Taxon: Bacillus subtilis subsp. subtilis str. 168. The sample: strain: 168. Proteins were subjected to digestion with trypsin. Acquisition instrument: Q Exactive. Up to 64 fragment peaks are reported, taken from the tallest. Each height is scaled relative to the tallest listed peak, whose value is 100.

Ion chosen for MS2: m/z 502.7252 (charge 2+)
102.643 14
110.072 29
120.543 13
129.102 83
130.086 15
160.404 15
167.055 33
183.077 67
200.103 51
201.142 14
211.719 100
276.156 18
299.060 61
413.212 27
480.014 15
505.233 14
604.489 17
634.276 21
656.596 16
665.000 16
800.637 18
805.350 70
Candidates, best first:
- AQNDYHEK, probable
Modifications: none
Theoretical neutral mass: 1003.4359 Da
Mass error: -0.1 ppm
Matched intensity: 50%
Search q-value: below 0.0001
Protein match: Ktr system potassium uptake protein C (ktrC, P39760)
Taxon: Bacillus subtilis
Observed mass: 1003.436 Da
Residues the ladder does not order: A1-Q2, N3-Y5, E7-K8
What each peak is: 129.10 -> y1-H2O, 805.35 -> y6, 183.08 -> b2-NH3, 200.10 -> b2, 110.07 -> H immonium, 413.21 -> y3, 276.16 -> y2, 130.09 -> y1-NH3